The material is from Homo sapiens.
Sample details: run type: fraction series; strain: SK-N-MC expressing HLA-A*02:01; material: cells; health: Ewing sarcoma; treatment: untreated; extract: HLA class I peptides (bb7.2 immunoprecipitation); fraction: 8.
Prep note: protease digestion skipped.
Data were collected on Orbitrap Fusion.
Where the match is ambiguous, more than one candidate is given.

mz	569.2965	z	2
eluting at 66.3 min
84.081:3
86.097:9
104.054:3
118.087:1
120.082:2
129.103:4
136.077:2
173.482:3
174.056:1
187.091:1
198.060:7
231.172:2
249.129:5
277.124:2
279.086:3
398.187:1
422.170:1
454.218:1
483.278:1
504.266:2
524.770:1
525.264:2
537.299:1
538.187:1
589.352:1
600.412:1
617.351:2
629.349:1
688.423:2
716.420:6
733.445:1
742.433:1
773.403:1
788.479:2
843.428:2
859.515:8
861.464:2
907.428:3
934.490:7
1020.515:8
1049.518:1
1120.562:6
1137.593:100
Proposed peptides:
1. MM(ox)AGMKIQLV [weak, 50%]
2. M(ox)MAGMKIQLV [weak, 50%]
The peaks do not settle the modification site.
Protein match: Neurotensin/neuromedin N (NTS, P30990)
Neutral mass: 1136.578 Da
Assigned peaks for the first candidate: 1137.593 -> prec, 86.097 -> Imm-L/I, 859.515 -> y8, 1020.515 -> b9, 279.086 -> b2, 104.054 -> Imm-M, 84.081 -> Imm-K-17, 907.428 -> b8, 231.172 -> y2, 843.428 -> b8-64, 788.479 -> y7, 538.187 -> b5, 537.299 -> prec-64^2, 118.087 -> y1, 454.218 -> b8^2, 600.412 -> y5